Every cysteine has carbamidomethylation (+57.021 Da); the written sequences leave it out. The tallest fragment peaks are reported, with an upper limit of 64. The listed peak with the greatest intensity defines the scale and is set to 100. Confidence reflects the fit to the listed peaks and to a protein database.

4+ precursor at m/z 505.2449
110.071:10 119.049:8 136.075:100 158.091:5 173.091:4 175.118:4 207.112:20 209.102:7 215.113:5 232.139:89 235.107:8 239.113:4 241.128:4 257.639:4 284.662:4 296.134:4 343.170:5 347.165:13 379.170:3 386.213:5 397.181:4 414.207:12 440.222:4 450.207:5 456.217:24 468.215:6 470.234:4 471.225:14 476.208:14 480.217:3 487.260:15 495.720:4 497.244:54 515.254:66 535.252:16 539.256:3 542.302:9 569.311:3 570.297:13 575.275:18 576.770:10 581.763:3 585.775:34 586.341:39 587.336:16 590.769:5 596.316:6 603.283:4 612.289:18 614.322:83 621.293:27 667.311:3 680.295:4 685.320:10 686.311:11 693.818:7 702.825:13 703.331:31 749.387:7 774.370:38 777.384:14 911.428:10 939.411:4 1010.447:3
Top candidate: REGATVYATGTHAQVEDGR (0.99)
Mods: none | Monoisotopic mass: 2016.9613 Da | Intensity explained: 83% | Bond coverage: 15 of 18 | Protein: Pyrroline-5-carboxylate reductase 1, mitochondrial (PYCR1, P32322) | Protein positions: 129-147
Interpreted peaks: y1 at 175.118, y2 at 232.139, y3 at 347.165, y4 at 476.208, y5 at 575.275, y6 at 703.331, y7 at 774.370, y8 at 911.428, y8^2 at 456.217, y10^2 at 535.252, y11^2 at 585.775, y12^2 at 621.293, y13^2 at 702.825, b3 at 343.170, b4 at 414.207, b5 at 515.254, b6 at 614.322, b7 at 777.384, y1-17 at 158.091, y2-17 at 215.113, y6-18 at 685.320, y6-17 at 686.311, y11-18^2 at 576.770, y12-18^2 at 612.289, y13-18^2 at 693.818, b4-17 at 397.181, b5-18 at 497.244, b6-18 at 596.316, a4 at 386.213, a5 at 487.260, a7 at 749.387, AT internal at 173.091, YA-28 internal at 207.112, HA internal at 209.102, YA internal at 235.107, TH internal at 239.113, GTH internal at 296.134, immonium H at 110.071, immonium Y at 136.075

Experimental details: The sample was sourced from Homo sapiens. Dissociation method: HCD.